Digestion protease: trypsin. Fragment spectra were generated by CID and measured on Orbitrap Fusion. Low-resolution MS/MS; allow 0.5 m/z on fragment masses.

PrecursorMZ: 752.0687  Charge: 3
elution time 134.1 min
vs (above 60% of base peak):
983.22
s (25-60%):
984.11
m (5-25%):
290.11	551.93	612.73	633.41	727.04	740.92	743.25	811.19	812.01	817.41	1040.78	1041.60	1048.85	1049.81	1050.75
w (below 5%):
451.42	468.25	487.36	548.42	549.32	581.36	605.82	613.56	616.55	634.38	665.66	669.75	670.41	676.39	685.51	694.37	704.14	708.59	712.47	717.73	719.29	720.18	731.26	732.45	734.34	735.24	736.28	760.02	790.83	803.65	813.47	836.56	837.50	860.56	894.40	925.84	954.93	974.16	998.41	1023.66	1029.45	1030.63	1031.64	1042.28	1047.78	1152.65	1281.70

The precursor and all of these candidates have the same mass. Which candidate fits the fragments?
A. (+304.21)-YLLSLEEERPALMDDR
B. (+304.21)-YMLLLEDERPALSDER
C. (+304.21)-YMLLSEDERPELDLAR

(+304.21)-YLLSLEEERPALMDDR, candidate A. Matched ions (b and y): 19 for A, 5 for B and 7 for C.

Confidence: 99%
Peak labels:
* 290.11 = y2
* 468.25 = b1
* 487.36 = y8 2+
* 551.93 = y9 2+
* 581.36 = b2
* 676.39 = b3-H2O
* 694.37 = b3
* 803.65 = b11 2+
* 817.41 = y7
* 837.50 = y14 2+
* 983.22 = b14 2+
* 1023.66 = b6
* 1040.78 = b15 2+
* 1152.65 = b7
* 1281.70 = b8